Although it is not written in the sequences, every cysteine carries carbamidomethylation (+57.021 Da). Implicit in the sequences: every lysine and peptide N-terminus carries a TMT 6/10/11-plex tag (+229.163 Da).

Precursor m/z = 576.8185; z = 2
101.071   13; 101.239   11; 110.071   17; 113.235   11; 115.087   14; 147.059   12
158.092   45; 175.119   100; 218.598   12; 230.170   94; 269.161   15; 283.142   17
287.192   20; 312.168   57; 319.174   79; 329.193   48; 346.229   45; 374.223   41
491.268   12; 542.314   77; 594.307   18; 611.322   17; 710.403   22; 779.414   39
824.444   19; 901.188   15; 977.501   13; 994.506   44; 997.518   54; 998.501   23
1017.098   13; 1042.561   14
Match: GSPAPANPGR (98%)
Mods: only the fixed ones
Elemental formula: C46[13C]4H82N15[15N]O15
Theoretical neutral mass: 1151.6250 Da
Precursor mass error: -2.2 ppm
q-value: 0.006
Protein: Ribosomal protein S6 kinase alpha-4 (RPS6KA4, O75676)
Protein positions: 744-753
Taxon: Homo sapiens
Neutral mass: 1151.622 Da
Order not shown by the fragments: P3-A4, P5-A6, P8-G9
Matched peaks: 158.092 y1-NH3; 175.119 y1; 230.170 cleaved tag; 283.142 internal PAN; 287.192 b1; 312.168 y3-NH3; 329.193 y3; 346.229 a2; 374.223 b2; 542.314 b4; 611.322 y6; 710.403 b6; 779.414 y8; 824.444 b7

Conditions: The sample derives from Homo sapiens. Lysate mix (HEK293, K-562, placenta, HepG2) incubated with kinobeads and inhibitor dose series (30 uM start, 5-fold dilution); TMT labelled, no offline fractionation, Orbitrap LC-MS/MS. Digest: trypsin.